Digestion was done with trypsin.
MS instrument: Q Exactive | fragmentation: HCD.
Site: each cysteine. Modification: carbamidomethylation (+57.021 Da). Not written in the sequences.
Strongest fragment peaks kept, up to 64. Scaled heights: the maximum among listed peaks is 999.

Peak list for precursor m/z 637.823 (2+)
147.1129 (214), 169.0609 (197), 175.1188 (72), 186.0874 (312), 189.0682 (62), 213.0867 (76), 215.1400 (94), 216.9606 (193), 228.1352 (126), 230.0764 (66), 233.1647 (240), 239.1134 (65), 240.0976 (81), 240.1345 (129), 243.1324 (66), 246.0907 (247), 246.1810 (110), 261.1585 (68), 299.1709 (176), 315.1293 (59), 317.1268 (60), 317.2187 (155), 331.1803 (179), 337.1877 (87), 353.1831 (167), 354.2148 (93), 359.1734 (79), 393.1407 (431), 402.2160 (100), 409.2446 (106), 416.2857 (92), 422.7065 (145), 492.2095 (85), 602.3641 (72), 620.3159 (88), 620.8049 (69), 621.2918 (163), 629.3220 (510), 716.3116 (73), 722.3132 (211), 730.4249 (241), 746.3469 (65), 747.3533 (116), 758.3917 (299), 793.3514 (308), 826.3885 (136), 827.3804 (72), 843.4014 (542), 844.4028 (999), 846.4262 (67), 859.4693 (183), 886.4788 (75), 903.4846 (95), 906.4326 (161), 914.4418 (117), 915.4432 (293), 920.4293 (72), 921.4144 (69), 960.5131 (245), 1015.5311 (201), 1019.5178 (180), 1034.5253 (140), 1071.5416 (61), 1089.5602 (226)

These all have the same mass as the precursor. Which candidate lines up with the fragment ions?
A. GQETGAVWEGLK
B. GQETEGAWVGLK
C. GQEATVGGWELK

Which one? B, GQETEGAWVGLK. How many b and y ions match? 7 for A, 10 for B and 5 for C.

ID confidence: confident, 99%
Assigned peaks: y1 = 147.1129 | y3 = 317.2187 | y4 = 416.2857 | y5 = 602.3641 | y7 = 730.4249 | y8 = 859.4693 | y9 = 960.5131 | y10 = 1089.5602 | b2 = 186.0874 | b3 = 315.1293 | y10-H2O = 1071.5416 | b2-NH3 = 169.0609